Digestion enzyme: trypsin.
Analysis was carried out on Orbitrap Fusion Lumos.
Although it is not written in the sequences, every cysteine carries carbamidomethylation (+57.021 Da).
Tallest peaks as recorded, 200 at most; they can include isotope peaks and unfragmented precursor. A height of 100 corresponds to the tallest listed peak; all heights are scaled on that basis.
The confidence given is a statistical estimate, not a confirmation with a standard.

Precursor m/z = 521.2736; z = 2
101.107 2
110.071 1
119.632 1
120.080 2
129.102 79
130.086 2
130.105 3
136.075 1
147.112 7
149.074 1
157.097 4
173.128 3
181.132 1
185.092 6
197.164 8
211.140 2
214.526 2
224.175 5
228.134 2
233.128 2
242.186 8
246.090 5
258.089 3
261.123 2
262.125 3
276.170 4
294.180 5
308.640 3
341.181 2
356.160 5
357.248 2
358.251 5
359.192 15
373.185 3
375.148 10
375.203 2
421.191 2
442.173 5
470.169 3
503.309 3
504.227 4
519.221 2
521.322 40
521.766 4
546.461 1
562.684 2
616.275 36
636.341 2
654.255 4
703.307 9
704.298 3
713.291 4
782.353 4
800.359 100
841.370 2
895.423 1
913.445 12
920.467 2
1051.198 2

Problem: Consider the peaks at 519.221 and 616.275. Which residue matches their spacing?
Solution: Gap 97.054: proline (P), residue mass 97.053.

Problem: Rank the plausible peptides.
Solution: KLPSPCPDK
Confidence: 99%
Lower-ranked matches: none

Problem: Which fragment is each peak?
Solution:
147.112,y1
359.192,y3
519.221,y4
616.275,y5
308.640,y5^2+
703.307,y6
800.359,y7
913.445,y8
242.186,b2
895.423,b8
129.102,y1-H2O
130.086,y1-NH3
341.181,y3-H2O
782.353,y7-H2O
224.175,b2-H2O
101.107,a1
157.097,internal-PS-CO
185.092,internal-PS
258.089,internal-PC
442.173,internal-PSPC
470.169,internal-PCPD
654.255,internal-PSPCPD
130.105,y1-H2O M+1

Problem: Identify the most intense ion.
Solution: You are looking at y7 at m/z 800.359, which corresponds to the last 7 residues (PSPCPDK), charge 1+.

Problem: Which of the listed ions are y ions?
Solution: y1, y3, y4, y5, y6, y7 and y8.